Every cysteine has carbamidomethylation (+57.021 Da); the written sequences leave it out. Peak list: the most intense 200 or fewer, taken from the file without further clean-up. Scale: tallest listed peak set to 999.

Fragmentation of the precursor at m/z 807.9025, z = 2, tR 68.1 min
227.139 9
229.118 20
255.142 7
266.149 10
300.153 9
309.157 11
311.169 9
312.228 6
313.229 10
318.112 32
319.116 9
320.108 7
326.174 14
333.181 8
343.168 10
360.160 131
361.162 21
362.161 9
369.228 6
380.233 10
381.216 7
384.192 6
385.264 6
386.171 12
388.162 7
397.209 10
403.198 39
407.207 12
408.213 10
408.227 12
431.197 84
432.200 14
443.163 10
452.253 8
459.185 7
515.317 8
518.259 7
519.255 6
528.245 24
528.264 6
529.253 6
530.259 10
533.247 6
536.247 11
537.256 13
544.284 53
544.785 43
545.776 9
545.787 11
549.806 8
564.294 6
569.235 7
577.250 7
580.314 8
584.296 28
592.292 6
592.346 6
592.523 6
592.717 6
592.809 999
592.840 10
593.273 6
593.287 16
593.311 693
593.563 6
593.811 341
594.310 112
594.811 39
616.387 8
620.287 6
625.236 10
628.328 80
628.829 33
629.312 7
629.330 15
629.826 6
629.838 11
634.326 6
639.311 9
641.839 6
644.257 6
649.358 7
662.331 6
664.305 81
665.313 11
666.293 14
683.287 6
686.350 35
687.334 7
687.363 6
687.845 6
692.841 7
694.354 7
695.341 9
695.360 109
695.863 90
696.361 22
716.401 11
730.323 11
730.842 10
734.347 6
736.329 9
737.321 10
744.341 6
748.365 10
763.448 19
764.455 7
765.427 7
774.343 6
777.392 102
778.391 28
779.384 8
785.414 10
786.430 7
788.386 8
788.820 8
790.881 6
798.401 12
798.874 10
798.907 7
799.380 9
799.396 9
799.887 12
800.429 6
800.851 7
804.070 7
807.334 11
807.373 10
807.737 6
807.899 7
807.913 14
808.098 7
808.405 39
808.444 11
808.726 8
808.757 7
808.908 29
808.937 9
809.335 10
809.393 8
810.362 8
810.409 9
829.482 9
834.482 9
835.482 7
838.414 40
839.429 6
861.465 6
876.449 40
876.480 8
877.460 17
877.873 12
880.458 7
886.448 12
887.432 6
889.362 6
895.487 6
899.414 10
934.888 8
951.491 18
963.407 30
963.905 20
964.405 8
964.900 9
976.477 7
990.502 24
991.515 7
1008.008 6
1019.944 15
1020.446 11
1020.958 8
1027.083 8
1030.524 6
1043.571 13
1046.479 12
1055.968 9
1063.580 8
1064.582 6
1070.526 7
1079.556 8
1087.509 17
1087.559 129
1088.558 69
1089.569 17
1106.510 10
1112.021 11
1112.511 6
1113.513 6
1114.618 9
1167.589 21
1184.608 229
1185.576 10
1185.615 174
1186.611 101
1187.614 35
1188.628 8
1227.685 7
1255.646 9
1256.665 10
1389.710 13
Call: IDMAPPNVLQET[Formyl]MK - good
Chemical formula: C69H115N17O23S2; Calculated monoisotopic mass: 1613.7793 Da; Precursor error: +6.9 ppm; Precursor neutral mass: 1613.790 Da; Residues whose order the peaks leave open: I1-D2, T12-K14
Peak labels: 229.12 = b2 | 309.16 = int(PPN) | 318.11 = int(DMA) | 319.12 = int(DMA) isotope | 360.16 = b3 | 361.16 = b3 isotope | 407.21 = y3 | 408.23 = int(PPNV) | 431.20 = b4 | 432.20 = b4 isotope | 528.25 = b5 | 529.25 = b5 isotope | 536.25 = y4 | 544.28 = y9^2 | 544.79 = y9^2 isotope | 584.30 = y10-17^2 | 592.81 = y10^2 | 628.33 = y11^2 | 628.83 = y11^2 isotope | 629.33 = y11^2 2nd isotope | 629.84 = y11^2 3rd isotope | 664.31 = y5 | 665.31 = y5 isotope | 777.39 = y6 | 778.39 = y6 isotope | 807.90 = precursor^2 | 838.41 = b8 | 876.45 = y7 | 877.46 = y7 isotope | 951.49 = b9 | 990.50 = y8 | 1070.53 = y9-17 | 1079.56 = b10 | 1087.56 = y9 | 1088.56 = y9 isotope | 1089.57 = y9 2nd isotope | 1167.59 = y10-17 | 1184.61 = y10 | 1185.62 = y10 isotope | 1186.61 = y10 2nd isotope | 1187.61 = y10 3rd isotope | 1255.65 = y11

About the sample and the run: Material from Adineta vaga was analysed. Sample details: material: whole animal soluble protein extract. The digestion used trypsin. Spectrometer: timsTOF Pro.